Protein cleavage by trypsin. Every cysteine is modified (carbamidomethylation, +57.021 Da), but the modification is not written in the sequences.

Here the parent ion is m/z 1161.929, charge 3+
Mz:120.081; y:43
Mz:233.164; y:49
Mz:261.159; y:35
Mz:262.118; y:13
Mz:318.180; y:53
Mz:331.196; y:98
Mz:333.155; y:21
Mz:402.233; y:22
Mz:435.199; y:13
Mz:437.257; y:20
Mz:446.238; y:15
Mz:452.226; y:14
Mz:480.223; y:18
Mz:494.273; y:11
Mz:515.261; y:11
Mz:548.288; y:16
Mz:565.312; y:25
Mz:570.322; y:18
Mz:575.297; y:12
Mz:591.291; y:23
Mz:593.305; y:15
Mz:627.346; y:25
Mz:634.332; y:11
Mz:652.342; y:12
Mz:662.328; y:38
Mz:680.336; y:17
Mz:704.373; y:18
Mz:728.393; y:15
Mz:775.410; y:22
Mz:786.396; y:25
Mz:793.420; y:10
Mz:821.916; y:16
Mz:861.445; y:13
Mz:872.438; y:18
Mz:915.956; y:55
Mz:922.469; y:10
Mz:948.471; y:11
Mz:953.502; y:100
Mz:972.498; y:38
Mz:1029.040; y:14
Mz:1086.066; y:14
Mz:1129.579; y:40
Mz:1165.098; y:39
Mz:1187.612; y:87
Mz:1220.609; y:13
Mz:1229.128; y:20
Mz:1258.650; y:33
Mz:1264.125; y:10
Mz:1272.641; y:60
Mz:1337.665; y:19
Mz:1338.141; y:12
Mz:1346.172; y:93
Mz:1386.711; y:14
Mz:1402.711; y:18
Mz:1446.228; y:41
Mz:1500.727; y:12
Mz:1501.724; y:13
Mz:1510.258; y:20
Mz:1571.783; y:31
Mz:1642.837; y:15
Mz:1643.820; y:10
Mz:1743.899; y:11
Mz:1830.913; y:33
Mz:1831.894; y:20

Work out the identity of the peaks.
120.081: F immonium, 233.164: a2, 261.159: b2, 262.118: int. GFG, 318.180: b3, 331.196: y3, 333.155: int. GFGA, 402.233: y4, 565.312: a6, 570.322: y6, 575.297: b6-H2O, 593.305: b6, 627.346: y7, 652.342: a7, 662.328: b7-H2O, 680.336: b7, 728.393: y8, 775.410: b8-H2O, 786.396: y16 2+, 793.420: b8, 821.916: y17 2+, 872.438: y18 2+, 915.956: y19 2+, 922.469: b9-H2O, 953.502: y10, 972.498: y20 2+, 1029.040: y21 2+, 1086.066: y22 2+, 1129.579: y23 2+, 1165.098: y24 2+, 1187.612: y12, 1220.609: y25-NH3 2+, 1229.128: y25 2+, 1258.650: y13, 1264.125: y26-NH3 2+, 1272.641: y26 2+, 1337.665: y27-NH3 2+, 1346.172: y27 2+, 1386.711: y14, 1402.711: y28 2+, 1446.228: y29 2+, 1510.258: y31 2+, 1571.783: y16, 1642.837: y17, 1643.820: y17 iso1, 1830.913: y19, 1831.894: y19 iso1

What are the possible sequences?
1. LFGFGASIFSQASNLISTAGQQAPHPQTGPAAPSK: 99%

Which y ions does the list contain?
y3, y4, y6, y7, y8, y10, y12, y13, y14, y16, y17, y18, y19, y20, y21, y22, y23, y24, y25, y26, y27, y28, y29 and y31.